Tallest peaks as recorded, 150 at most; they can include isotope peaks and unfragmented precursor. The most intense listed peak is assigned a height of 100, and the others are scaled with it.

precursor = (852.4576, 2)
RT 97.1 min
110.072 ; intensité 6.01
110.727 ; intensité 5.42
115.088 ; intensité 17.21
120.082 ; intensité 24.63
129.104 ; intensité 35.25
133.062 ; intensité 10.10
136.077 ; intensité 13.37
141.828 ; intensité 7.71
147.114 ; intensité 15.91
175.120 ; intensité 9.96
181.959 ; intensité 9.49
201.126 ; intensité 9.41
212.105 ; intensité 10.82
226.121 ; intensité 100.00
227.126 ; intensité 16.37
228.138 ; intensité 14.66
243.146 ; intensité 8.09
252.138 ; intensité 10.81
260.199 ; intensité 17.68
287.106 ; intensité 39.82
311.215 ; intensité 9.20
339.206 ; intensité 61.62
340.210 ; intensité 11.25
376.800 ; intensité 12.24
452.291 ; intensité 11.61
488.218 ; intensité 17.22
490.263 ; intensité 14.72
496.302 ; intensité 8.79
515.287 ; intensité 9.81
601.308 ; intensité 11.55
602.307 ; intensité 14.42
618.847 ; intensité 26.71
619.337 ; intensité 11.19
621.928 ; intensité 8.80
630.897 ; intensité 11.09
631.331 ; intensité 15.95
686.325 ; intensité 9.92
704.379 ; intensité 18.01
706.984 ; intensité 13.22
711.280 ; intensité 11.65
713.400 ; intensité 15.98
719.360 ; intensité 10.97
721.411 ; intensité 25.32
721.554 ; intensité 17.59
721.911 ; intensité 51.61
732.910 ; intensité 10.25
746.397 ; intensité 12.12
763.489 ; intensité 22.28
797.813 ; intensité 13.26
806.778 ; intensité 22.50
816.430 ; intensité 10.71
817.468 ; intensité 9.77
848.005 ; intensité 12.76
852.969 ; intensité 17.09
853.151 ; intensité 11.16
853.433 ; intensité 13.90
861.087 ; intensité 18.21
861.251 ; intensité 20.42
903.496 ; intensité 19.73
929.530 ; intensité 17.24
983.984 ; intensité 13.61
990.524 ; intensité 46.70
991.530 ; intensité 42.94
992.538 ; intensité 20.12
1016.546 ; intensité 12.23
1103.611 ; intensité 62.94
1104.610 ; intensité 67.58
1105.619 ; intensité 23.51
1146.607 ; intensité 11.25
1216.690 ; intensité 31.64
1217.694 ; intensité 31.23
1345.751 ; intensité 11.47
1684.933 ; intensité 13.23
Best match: FDPQILSSLNVDDLK (prob. 99%)
Modified residues: none | Molecular formula: C76H122N18O26 | Calculated monoisotopic mass: 1702.8778 Da | Intensity explained: 41% | Measured neutral mass: 1702.901 Da | Residues the ladder does not order: F1-D2, P3-Q4, S8-V11
Fragment assignments:
| m/z | ion |
|---|---|
| 120.082 | Imm-F |
| 129.104 | y1-H2O |
| 147.114 | y1 |
| 260.199 | y2 |
| 339.206 | internal-PQI |
| 340.210 | internal-PQI M+1 |
| 452.291 | internal-PQIL |
| 488.218 | b4 |
| 490.263 | y4 |
| 601.308 | b5 |
| 721.411 | y13²⁺ |
| 903.496 | y8 |
| 990.524 | y9 |
| 991.530 | y9 M+1 |
| 992.538 | y9 M+2 |
| 1103.611 | y10 |
| 1104.610 | y10 M+1 |
| 1105.619 | y10 M+2 |
| 1216.690 | y11 |
| 1217.694 | y11 M+1 |

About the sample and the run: Enzyme: trypsin. The instrument in this experiment was Orbitrap Fusion; ions were fragmented by HCD.